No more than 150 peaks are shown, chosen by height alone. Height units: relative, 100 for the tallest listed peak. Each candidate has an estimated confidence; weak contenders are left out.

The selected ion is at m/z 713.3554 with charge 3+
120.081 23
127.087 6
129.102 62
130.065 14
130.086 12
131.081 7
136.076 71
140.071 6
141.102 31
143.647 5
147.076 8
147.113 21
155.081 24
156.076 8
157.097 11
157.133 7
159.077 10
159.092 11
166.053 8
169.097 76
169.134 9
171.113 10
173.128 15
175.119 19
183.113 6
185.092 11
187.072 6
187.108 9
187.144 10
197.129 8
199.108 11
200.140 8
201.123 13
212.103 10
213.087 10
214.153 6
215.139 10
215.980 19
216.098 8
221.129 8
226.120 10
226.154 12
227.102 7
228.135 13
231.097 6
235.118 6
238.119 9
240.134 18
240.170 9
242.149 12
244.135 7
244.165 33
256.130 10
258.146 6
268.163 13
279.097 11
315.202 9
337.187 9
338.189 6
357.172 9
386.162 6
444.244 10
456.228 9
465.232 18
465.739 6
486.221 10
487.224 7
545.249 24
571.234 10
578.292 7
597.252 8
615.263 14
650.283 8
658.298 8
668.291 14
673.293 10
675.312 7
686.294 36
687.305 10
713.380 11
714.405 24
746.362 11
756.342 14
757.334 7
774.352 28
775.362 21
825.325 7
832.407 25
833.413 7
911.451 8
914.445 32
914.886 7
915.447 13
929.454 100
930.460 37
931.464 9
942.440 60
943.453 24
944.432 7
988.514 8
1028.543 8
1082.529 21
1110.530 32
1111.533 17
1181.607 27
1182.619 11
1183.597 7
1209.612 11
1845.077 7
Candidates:
- SRWDQTPAPAVPGTTEEAPK (confident)
Modifications: none; Formula: C93H144N26O32; Theoretical neutral mass: 2137.0440 Da; Mass error: +0.2 ppm; Bonds covered: 10 of 19; Stretches of unproven order: S1-D4, Q5-T6, P7-A8, P9-A10, G13-E16
Annotated peaks:
147.113	y1
244.165	y2
315.202	y3
444.244	y4
832.407	y8
929.454	y9
465.232	y9^2
545.249	b4
774.352	b6
942.440	b8
1110.530	b10
1209.612	b11
129.102	y1-H2O
130.086	y1-NH3
226.154	y2-H2O
911.451	y9-H2O
456.228	y9-H2O^2
1082.529	y11-NH3
756.342	b6-H2O
757.334	b6-NH3
746.362	a6
914.445	a8
1181.607	a11
238.119	internal PGT-H2O
240.134	internal APA
256.130	internal PGT
268.163	internal PAV
337.187	internal PAPA
486.221	internal PGTTE
615.263	internal PGTTEE
159.092	imm(W)
487.224	internal PGTTE isotope
775.362	b6 isotope
833.413	y8 isotope
915.447	a8 isotope
930.460	y9 isotope
931.464	y9 2nd isotope
1111.533	b10 isotope
1182.619	a11 isotope

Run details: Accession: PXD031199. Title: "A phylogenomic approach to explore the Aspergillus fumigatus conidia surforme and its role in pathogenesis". The sample: material: conidial surface peptides (trypsin shaving); medium: potato dextrose agar. Digested with trypsin. What were the spectra measured on? Q Exactive HF.